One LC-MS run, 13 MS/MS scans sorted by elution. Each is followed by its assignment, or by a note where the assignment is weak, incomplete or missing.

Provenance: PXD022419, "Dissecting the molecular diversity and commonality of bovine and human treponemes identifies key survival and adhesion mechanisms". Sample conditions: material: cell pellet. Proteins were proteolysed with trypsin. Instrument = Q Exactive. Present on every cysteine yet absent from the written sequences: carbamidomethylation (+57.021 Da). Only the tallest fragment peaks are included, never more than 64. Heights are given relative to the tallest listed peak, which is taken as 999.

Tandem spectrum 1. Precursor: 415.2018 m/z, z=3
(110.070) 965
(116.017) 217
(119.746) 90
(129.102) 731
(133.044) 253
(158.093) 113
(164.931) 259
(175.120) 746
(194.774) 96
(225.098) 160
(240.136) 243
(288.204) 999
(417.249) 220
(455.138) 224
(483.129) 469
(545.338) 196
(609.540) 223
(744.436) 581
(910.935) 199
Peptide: CDSHAQKEIR
Confidence in the match: good
Precursor error: +4.9 ppm
Fragment assignments: y1+ at 175.120 | y2+ at 288.204 | y3+ at 417.249 | y4+ at 545.338 | y6+ at 744.436 | y1-NH3+ at 158.093 | a1+ at 133.044 | int(SH) at 225.098 | immonium H at 110.070

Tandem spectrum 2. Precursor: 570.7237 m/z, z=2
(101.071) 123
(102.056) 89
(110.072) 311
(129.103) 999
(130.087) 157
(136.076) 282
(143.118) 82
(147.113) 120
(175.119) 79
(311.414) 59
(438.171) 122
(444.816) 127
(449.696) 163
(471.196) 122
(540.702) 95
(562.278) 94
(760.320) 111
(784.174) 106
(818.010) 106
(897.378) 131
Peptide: no confident match

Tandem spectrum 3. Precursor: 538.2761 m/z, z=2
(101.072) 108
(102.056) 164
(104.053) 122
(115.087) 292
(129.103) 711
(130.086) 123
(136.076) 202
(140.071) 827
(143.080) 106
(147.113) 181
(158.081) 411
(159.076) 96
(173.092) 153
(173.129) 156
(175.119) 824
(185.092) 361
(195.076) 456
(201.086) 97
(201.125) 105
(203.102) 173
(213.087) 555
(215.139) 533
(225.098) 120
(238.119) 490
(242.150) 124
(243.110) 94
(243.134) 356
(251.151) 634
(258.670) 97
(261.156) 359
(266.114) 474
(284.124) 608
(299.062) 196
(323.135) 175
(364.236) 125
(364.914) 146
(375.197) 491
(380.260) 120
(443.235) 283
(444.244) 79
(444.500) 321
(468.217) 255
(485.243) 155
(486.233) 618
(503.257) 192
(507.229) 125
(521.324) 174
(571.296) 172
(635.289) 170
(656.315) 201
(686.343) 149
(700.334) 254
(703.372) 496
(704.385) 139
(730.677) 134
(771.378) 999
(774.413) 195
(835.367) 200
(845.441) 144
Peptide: ETAASIQNNK
Confidence in the match: firm
Precursor error: +6.6 ppm
Fragment assignments: y1+ at 147.113 | y2+ at 261.156 | y3+ at 375.197 | y4+ at 503.257 | y6+ at 703.372 | y7+ at 774.413 | y8+ at 845.441 | y1-H2O+ at 129.103 | y1-NH3+ at 130.086 | y4-H2O+ at 485.243 | y4-NH3+ at 486.233 | y6-NH3+ at 686.343 | b2-H2O+ at 213.087 | b3-H2O+ at 284.124 | a1+ at 102.056 | a2+ at 203.102 | immonium Q at 101.072

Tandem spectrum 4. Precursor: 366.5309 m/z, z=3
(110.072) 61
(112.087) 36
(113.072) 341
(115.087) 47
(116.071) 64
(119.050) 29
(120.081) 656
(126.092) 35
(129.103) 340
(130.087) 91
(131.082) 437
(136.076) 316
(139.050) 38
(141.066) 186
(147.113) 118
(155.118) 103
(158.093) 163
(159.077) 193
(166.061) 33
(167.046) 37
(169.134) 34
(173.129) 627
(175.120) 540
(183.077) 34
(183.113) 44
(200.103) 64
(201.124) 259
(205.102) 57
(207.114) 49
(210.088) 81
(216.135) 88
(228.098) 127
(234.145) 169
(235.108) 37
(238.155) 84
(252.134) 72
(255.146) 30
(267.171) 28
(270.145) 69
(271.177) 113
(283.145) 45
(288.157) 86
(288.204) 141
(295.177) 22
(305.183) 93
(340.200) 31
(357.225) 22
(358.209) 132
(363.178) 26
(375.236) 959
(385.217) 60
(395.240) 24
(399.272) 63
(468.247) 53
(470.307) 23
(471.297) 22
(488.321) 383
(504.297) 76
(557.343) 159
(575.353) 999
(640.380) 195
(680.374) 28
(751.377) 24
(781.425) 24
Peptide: FAKDNAYLR
Confidence in the match: speculative
Fragment assignments: y1+ at 175.120 | y2+ at 288.204 | y6+ at 751.377 | y1-NH3+ at 158.093 | y2-NH3+ at 271.177 | y4-H2O+ at 504.297 | immonium R-NH3 at 112.087 | immonium F at 120.081 | immonium Y at 136.076

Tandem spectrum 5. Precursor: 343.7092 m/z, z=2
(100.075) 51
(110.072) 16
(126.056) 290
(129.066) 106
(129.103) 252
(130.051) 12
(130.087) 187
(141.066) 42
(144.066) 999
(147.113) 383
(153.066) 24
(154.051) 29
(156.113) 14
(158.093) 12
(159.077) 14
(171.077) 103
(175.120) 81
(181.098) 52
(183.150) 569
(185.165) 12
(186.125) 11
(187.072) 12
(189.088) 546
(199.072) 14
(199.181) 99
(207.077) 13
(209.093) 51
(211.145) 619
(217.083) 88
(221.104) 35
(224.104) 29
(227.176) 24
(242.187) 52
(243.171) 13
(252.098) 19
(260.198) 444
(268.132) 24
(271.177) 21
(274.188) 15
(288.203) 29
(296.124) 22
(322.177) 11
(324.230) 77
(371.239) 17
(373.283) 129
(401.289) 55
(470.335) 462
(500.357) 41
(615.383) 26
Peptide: no reliable match

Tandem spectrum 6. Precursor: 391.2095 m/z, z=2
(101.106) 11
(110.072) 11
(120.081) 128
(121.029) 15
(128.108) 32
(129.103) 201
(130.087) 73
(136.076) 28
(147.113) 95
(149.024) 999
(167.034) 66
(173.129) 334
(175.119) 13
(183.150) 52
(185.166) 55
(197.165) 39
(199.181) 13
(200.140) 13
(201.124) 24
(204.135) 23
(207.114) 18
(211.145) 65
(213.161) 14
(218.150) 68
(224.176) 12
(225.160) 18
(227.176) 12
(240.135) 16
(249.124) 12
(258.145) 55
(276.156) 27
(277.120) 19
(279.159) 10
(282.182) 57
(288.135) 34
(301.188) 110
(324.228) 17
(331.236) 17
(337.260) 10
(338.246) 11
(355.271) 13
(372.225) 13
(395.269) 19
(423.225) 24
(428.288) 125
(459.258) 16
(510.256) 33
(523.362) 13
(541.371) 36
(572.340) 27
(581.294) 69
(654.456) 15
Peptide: SIASFEK
Confidence in the match: good
Precursor error: +3.4 ppm
Fragment assignments: y1+ at 147.113 | y2+ at 276.156 | y3+ at 423.225 | y4+ at 510.256 | y5+ at 581.294 | b2+ at 201.124 | y1-H2O+ at 129.103 | y1-NH3+ at 130.087 | y2-H2O+ at 258.145 | a2+ at 173.129 | immonium K at 101.106 | immonium F at 120.081
Probable co-eluting peptide: KLLPLAK [z=2] - y2+ at 218.150 | y3+ at 331.236 | b3+ at 355.271 | y4+ at 428.288 | y5+ at 541.371 | y6+ at 654.456

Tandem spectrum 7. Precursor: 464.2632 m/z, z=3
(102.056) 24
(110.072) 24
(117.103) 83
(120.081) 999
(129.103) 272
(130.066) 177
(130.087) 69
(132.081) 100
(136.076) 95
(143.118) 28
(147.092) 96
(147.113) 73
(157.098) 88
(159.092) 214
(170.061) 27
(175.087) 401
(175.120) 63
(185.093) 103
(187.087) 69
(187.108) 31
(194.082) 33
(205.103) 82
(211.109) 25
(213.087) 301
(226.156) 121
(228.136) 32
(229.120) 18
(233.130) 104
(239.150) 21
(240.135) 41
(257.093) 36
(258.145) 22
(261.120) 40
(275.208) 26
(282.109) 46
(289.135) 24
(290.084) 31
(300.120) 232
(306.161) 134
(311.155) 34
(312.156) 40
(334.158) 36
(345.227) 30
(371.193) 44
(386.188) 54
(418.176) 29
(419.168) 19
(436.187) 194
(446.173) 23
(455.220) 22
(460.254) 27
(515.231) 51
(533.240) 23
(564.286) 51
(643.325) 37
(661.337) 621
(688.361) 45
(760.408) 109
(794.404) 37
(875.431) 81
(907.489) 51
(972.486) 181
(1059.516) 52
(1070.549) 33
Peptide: KFGLEKDIDAVR
Confidence in the match: tentative
Fragment assignments: y1+ at 175.120 | y3+ at 345.227 | y4+ at 460.254 | y6+ at 688.361 | immonium E at 102.056 | immonium F at 120.081

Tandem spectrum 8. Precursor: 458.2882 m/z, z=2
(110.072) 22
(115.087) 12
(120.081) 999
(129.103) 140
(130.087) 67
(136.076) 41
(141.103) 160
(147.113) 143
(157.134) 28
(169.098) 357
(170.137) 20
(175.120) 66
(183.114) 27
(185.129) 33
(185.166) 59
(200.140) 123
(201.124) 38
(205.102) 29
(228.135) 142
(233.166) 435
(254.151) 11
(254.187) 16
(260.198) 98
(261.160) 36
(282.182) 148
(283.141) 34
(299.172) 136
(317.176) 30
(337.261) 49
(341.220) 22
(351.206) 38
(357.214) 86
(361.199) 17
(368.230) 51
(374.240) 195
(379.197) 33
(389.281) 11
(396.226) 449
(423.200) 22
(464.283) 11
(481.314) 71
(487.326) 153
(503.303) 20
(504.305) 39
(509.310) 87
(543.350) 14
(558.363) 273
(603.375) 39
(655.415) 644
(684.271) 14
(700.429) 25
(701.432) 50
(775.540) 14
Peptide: LFPAINIK
Confidence in the match: tentative
Competing matches: IFPAINIK [tentative]
Fragment assignments (first sequence): y1+ at 147.113 | y2+ at 260.198 | y3+ at 374.240 | y4+ at 487.326 | y5+ at 558.363 | y6+ at 655.415 | b2+ at 261.160 | y1-H2O+ at 129.103 | y1-NH3+ at 130.087 | y3-NH3+ at 357.214 | a2+ at 233.166 | int(PA-CO) at 141.103 | int(AI-CO) at 157.134 | int(PA) at 169.098 | int(AI) at 185.129 | int(IN-CO) at 200.140 | int(IN) at 228.135 | int(PAI) at 282.182 | int(AIN) at 299.172 | int(INI) at 341.220 | int(PAIN) at 396.226 | int(PAINI) at 509.310 | immonium F at 120.081

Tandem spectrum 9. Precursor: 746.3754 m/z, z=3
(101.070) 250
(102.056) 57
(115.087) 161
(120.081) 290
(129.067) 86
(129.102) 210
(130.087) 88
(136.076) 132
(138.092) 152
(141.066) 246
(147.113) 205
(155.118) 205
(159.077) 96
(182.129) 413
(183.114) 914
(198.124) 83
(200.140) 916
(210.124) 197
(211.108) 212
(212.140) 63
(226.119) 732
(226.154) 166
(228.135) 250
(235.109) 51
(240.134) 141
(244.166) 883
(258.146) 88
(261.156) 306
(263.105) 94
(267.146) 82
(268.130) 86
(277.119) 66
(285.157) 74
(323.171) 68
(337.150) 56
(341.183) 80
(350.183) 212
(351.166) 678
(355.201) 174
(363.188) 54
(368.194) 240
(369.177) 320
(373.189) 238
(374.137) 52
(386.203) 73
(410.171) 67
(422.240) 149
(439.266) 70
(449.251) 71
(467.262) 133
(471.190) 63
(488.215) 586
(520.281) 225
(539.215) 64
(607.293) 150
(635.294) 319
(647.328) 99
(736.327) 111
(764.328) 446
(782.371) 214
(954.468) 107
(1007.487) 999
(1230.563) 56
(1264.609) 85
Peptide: NNTDKVLEYDLQAELQSEK
Confidence in the match: speculative
Fragment assignments: y1+ at 147.113 | y3+ at 363.188 | y16++ at 954.468 | y1-H2O+ at 129.102 | y1-NH3+ at 130.087 | y2-H2O+ at 258.146 | immonium Q at 101.070 | immonium E at 102.056 | immonium Y at 136.076
Probable co-eluting peptide: QVGTVPQFDFEPK [z=2] - b2+ at 228.135 | y2+ at 244.166 | b3+ at 285.157 | b4+ at 386.203 | y6+ at 782.371 | y8+ at 1007.487

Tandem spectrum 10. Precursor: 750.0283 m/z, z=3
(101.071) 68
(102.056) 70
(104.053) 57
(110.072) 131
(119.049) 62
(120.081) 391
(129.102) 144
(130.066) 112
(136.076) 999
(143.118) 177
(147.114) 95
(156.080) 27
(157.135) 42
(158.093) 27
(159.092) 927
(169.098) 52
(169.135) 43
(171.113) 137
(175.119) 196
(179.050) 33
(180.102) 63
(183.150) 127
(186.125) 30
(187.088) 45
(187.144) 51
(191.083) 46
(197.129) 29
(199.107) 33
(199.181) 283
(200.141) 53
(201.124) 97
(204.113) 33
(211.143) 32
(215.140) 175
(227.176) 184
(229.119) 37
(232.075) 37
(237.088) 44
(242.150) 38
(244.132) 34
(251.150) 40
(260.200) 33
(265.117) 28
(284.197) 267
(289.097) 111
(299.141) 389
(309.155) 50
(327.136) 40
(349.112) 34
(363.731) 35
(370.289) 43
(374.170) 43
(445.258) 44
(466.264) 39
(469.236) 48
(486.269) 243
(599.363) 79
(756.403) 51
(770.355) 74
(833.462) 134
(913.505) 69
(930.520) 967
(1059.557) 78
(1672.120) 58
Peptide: YYWCAGFIQEPPHLPVDR
Confidence in the match: good
Precursor error: +2.6 ppm
Fragment assignments: y1+ at 175.119 | y4+ at 486.269 | y7+ at 833.462 | y8+ at 930.520 | y9+ at 1059.557 | b2+ at 327.136 | y1-NH3+ at 158.093 | y4-NH3+ at 469.236 | a2+ at 299.141 | int(PV-CO) at 169.135 | int(LP-CO) at 183.150 | int(PV) at 197.129 | int(LP) at 211.143 | int(CA) at 232.075 | int(IQ) at 242.150 | int(HL) at 251.150 | int(CAG) at 289.097 | int(PPHL) at 445.258 | immonium Q at 101.071 | immonium E at 102.056 | immonium H at 110.072 | immonium F at 120.081 | immonium Y at 136.076 | immonium W at 159.092

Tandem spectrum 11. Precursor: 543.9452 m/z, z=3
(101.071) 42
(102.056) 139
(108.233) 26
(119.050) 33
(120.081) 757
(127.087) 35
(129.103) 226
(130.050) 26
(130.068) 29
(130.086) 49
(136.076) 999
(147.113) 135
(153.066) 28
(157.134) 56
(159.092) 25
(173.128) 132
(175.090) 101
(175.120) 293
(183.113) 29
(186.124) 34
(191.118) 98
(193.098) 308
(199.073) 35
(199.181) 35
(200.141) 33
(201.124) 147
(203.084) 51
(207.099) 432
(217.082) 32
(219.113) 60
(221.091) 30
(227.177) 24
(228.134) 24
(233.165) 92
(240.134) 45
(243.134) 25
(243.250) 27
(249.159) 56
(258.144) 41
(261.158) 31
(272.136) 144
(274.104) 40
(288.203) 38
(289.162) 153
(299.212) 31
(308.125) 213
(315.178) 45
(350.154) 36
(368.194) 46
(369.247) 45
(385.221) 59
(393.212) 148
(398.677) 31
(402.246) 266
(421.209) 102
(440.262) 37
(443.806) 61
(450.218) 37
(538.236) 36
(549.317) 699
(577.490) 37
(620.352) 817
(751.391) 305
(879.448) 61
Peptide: no reliable match
Part of the spectrum fits: ISGYISEGAMAFLNR [z=3] - y1+ at 175.120 | b2+ at 201.124 | b3+ at 258.144 | y2+ at 289.162 | y3+ at 402.246 | b4+ at 421.209 | y4+ at 549.317 | y5+ at 620.352 | y6+ at 751.391 | y8+ at 879.448

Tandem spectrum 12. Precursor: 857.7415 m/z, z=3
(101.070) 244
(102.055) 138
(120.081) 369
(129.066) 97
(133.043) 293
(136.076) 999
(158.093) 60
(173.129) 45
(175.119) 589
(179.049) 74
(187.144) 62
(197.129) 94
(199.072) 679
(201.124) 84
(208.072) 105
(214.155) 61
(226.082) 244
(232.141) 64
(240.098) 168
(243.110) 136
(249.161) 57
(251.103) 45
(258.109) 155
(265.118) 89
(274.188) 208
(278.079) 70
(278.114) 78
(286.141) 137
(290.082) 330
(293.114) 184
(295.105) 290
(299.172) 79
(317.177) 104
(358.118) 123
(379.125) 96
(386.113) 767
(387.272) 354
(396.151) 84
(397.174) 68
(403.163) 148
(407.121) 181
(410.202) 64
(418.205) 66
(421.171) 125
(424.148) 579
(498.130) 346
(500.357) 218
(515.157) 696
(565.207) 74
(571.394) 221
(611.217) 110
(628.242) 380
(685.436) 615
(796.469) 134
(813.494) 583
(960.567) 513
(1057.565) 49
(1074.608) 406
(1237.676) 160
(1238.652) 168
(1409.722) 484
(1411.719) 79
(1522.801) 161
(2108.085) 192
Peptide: not identified

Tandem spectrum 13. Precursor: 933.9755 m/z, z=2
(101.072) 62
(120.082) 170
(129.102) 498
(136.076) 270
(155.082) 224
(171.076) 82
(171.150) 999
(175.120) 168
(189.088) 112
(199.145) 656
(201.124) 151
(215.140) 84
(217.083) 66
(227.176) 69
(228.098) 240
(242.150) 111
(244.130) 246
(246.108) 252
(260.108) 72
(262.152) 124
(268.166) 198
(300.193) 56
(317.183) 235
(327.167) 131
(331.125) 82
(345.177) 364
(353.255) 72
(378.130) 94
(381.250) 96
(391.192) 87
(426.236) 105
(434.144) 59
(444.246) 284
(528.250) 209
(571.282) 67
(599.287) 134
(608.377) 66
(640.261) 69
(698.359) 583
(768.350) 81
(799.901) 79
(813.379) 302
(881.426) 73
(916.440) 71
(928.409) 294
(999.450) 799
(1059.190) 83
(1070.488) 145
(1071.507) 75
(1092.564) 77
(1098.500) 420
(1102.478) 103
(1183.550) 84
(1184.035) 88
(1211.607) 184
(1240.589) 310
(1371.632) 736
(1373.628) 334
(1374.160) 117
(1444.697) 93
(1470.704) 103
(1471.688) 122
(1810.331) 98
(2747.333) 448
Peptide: unknown
Part of the spectrum fits: VVTSGVITDNPGLLQVFDDYKVCIVADDVAHESR [z=4] - y1+ at 175.120 | b2+ at 199.145 | y2+ at 262.152 | b3+ at 300.193 | y3+ at 391.192 | b5+ at 444.246 | y4+ at 528.250 | y5+ at 599.287 | y6+ at 698.359 | y8+ at 928.409 | y9+ at 999.450 | y11+ at 1211.607 | y12+ at 1371.632 | y13+ at 1470.704